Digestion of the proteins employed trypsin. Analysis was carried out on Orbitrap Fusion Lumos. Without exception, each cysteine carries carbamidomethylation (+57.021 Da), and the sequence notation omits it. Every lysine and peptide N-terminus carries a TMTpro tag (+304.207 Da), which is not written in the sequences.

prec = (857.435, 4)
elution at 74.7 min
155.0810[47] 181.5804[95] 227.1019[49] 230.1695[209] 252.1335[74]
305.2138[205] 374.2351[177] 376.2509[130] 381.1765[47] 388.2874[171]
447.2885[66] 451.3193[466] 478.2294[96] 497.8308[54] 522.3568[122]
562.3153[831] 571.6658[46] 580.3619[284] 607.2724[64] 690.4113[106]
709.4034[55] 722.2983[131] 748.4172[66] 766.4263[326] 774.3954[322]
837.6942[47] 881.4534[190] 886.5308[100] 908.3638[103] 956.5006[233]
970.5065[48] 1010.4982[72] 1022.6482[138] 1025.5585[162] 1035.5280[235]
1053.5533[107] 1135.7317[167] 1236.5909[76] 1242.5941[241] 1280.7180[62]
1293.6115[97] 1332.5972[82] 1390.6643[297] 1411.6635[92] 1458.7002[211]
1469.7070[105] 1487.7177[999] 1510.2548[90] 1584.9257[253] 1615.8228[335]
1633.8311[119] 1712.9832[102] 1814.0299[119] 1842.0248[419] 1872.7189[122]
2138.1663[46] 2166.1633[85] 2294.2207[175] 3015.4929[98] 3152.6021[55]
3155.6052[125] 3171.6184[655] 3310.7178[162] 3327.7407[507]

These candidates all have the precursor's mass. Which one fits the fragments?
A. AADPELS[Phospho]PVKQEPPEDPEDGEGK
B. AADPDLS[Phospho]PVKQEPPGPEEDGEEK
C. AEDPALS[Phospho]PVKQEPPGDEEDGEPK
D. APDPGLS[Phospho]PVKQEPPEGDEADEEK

Candidate B, AADPDLS[Phospho]PVKQEPPGPEEDGEEK.

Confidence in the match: 99%
What each peak is: int(PG) at 155.0810, int(EP) at 227.1019, int(PPG) at 252.1335, tag ion at 305.2138, b1 at 376.2509, int(EPPG) at 381.1765, b2 at 447.2885, y1 at 451.3193, int(PPGPE) at 478.2294, b3 at 562.3153, y2 at 580.3619, int(PPGPEE) at 607.2724, int(KQE) at 690.4113, y3 at 709.4034, y4-H2O at 748.4172, y4 at 766.4263, b5 at 774.3954, y5 at 881.4534, int(PVKQE) at 886.5308, b7-H3PO4 at 956.5006, b12(2+) at 970.5065, y6 at 1010.4982, b8-H3PO4 at 1053.5533, y8 at 1236.5909, y9 at 1293.6115, y10 at 1390.6643, y11-H2O at 1469.7070, y11 at 1487.7177, b10-H3PO4 at 1584.9257, b11-H3PO4 at 1712.9832, b12-H3PO4 at 1842.0248